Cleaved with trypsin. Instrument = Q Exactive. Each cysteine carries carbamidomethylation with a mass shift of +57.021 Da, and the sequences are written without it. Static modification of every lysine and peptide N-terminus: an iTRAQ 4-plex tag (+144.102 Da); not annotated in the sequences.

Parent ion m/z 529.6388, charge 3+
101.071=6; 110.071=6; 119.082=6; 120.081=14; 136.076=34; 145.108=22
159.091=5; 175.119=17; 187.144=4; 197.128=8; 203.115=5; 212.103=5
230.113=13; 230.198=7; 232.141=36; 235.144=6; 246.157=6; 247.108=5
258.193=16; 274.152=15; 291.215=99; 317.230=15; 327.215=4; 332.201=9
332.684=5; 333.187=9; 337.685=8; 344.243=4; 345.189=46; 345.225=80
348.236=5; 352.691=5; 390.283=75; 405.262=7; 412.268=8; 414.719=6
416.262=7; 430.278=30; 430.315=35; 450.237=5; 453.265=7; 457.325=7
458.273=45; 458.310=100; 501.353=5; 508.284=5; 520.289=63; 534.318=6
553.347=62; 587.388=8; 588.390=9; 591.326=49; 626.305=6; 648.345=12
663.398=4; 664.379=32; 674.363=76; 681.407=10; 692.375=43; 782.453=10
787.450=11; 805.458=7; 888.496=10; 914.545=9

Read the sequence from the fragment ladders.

The precursor at m/z 529.6388, charge 3+, has a neutral mass of 1585.895 Da.

y fragments, read from the C-terminus, starting with one water and one proton (19.018):
y1 291.215: +272.197 = K(+144.10)
y2 390.283: +99.068 = V
y3 553.347: +163.064 = Y
y4 681.407: +128.060 = Q
y5 782.453: +101.046 = T
MH+ minus the last y ion: 804.45 = a gap of unknown composition

b ions: N-terminus first, starting mass one proton (1.007):
b1 258.193: +257.186 = L/I with the terminal +144.10
b2 405.262: +147.069 = F
b3 520.289: +115.027 = D
b4 591.326: +71.037 = A
b5 692.375: +101.049 = T
b6 805.458: +113.083 = L/I

The match is LFDATLTQYVK (calculated mass 1585.896 Da). These steps cannot tell L from I.

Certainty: confident
Peak assignments: y1 (291.215); y2 (390.283); y3 (553.347); y4 (681.407); y5 (782.453); y8^2 (534.318); b1 (258.193); b2 (405.262); b3 (520.289); b4 (591.326); b5 (692.375); b6 (805.458); y4-H2O (663.398); y4-NH3 (664.379); b5-H2O (674.363); b6-H2O (787.450); b7-H2O (888.496); a1 (230.198); int. TQ-H2O (212.103); int. TQ (230.113); imm(Q) (101.071); imm(F) (120.081); imm(Y) (136.076); intact tag (145.108)